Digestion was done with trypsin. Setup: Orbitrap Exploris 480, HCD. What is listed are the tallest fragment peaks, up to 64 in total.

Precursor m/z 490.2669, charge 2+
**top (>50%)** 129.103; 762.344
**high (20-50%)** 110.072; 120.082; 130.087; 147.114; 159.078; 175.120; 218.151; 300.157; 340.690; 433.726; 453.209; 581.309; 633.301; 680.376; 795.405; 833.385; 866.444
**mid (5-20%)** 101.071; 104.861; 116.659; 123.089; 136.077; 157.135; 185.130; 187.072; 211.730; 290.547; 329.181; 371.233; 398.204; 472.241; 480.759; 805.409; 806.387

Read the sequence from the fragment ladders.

Precursor m/z = 490.2669, charge = 2+, neutral mass = 978.519 Da.

y fragments, read from the C-terminus, starting with one water and one proton (19.018):
y1 175.120: +156.102 = R
y3 453.209: +278.089 = a gap (could be D + Y, or F + M, or M + M(+15.99), in either order)
y4 581.309: +128.100 = K
y5 680.376: +99.067 = V
y6 795.405: +115.029 = D
y7 866.444: +71.039 = A
Gap from the last y ion to MH+: 113.08 = L/I

The b ladder begins at 1.007 (a proton) and is read from the N-terminus:
b2 185.130: +184.123 = a gap (could be A + L/I, in either order)
b3 300.157: +115.027 = D
b? 805.409: +505.252 = an unresolved gap
MH+ less water exceeds the last b ion by 156.11, corresponding to R

Partial sequence: LADVK<gap 278.089>R. Leu and Ile weigh the same, so both are written L.

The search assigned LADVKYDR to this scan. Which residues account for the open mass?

278.089 = YD (calculated 278.090)
Its calculated mass is 978.513 Da, and the precursor gives 978.519.

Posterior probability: 0.99
Ion assignments: 136.08 imm. Y; 157.14 a2; 175.12 y1; 185.13 b2; 300.16 b3; 340.69 y5 2+; 398.20 y6 2+; 433.73 y7 2+; 453.21 y3; 581.31 y4; 680.38 y5; 795.41 y6; 805.41 b7; 866.44 y7